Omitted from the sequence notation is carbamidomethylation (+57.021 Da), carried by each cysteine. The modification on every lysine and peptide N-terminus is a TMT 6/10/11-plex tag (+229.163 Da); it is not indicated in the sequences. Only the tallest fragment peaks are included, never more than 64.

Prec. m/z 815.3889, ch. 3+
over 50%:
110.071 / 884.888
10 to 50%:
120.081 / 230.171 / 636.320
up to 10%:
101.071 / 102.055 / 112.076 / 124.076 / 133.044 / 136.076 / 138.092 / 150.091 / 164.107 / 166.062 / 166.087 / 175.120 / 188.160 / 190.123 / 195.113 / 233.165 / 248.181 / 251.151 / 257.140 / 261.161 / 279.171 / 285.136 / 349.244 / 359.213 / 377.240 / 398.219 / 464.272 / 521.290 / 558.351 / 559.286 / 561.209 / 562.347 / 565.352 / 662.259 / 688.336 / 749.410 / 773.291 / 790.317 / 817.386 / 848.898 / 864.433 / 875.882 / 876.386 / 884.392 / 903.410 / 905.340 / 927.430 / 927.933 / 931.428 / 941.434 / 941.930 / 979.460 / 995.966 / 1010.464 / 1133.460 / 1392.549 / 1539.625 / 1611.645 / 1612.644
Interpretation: FSGDLDDQTCREDLHFLF, 99%
Chemical formula: C105[13C]4H159N26[15N]O35S | Mass error: +5.4 ppm | Cleavage: one end was not made by the enzyme | Order not shown by the fragments: Q8-D13, H15-F16
Peak identities: 101.071 Imm-Q | 102.055 Imm-E | 110.071 Imm-H | 120.081 Imm-F | 133.044 Imm-C(cam) | 166.087 y1 | 230.171 tag ion | 251.151 int. LH | 257.140 int. HF-CO | 261.161 y2-H2O | 279.171 y2 | 285.136 int. HF | 349.244 a1 | 377.240 b1 | 398.219 int. LHF | 464.272 b2 | 521.290 b3 | 561.209 int. CRED | 636.320 b4 | 749.410 b5 | 864.433 b6 | 875.882 b13-H2O 2+ | 876.386 b13-H2O 2+ isotope | 884.888 b13 2+ | 941.434 b14 2+ | 941.930 b14 2+ isotope | 979.460 b7

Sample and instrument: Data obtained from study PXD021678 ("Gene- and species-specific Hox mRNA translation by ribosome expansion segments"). The sample was sourced from Mus musculus. The sample: strain: C3H/10T1/2; material: cell lysate; extract: 4xS1m aptamer RNA pulldown, RNase A eluate. Protease for the digest: trypsin. The mass spectrometer used was LTQ Orbitrap Elite, with HCD as the fragmentation method.